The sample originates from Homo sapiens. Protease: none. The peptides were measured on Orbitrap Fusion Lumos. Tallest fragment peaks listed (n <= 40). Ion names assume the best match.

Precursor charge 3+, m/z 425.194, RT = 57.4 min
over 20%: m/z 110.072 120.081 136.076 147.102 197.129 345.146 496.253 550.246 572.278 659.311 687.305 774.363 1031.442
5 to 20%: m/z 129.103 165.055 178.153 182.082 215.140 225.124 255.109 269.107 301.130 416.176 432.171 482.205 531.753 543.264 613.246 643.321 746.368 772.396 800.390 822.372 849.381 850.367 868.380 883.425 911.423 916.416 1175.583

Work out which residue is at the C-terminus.
Y (tyrosine).

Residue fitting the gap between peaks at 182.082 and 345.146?
The gap comes to 163.064. The residue that fits is tyrosine (Y), residue mass 163.063.

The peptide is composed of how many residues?
Residues: 9.

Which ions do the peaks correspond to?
{"imm(H)": 110.072, "imm(F)": 120.081, "imm(Y)": 136.076, "y1": 182.082, "a2": 215.140, "b2-H2O": 225.124, "MH internal": 269.107, "HY internal": 301.130, "y2": 345.146, "FMH internal": 416.176, "MHY internal": 432.171, "y3": 482.205, "b4-H2O": 496.253, "DRFM internal": 550.246, "RFMH internal": 572.278, "y4": 613.246, "b5-H2O": 643.321, "b6-H2O": 774.363, "b7-H2O": 911.423, "y6": 916.416, "y7": 1031.442}

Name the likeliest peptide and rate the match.
ELDRFMHYY [confident, 99%]

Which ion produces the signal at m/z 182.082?
That's y1 at m/z 182.082, in other words the last residue (Y), charge 1+.

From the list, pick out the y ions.
y1, y2, y3, y4, y6 and y7.

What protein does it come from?
Ankyrin repeat and IBR domain-containing protein 1 (ANKIB1, Q9P2G1), residues 594 to 602.